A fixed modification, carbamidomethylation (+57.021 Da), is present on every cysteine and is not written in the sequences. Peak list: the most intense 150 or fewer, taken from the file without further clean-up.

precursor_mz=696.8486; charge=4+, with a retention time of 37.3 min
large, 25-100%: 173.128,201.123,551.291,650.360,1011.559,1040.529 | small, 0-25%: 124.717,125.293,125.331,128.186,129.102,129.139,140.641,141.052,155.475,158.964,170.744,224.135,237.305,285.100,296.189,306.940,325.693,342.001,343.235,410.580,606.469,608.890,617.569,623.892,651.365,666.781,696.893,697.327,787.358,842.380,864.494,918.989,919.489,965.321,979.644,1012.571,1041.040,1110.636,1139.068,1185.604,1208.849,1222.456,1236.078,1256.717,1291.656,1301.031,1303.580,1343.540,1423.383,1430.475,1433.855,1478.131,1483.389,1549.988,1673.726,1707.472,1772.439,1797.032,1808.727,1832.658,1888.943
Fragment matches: y4 551.291 | y5 650.360 | y7 864.494 | y8 1011.559 | y9 1110.636 | y16 2+ 918.989 | y18 2+ 1040.529 | b2 201.123 | a2 173.128 | y5 M+1 651.365 | y16 2+ M+1 919.489 | y8 M+1 1012.571 | y18 2+ M+1 1041.040
Suggested sequence: TVAATNM[+15.9949]NETSSRSHAVFTIVFTQR (fairly high)
Cleavages seen: 8 of 24; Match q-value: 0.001; From protein: Kinesin-like protein KIF1C (KIF1C, O43896); Species: Homo sapiens; Measured neutral mass: 2783.365 Da; Residues the ladder does not order: T1-V2, A3-M7, N8-E9, T10-A16, T19-I20, F22-R25

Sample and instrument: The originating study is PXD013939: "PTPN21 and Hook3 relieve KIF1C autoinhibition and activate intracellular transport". The biological source of the sample is Homo sapiens. Purified KIF1C-GFP (with or without PTPN21-FERM) crosslinked with BS3 or EDC/sulfo-NHS, quenched, reduced, alkylated, trypsin digested, C18 stage-tip desalted; nano LC-MS/MS on Orbitrap Fusion, HCD, top speed mode. Conditions of this sample: material: purified recombinant KIF1C-GFP; treatment: none (KIF1C alone); salt: 150 mM NaCl. Digest: trypsin. Data were collected on Orbitrap Fusion.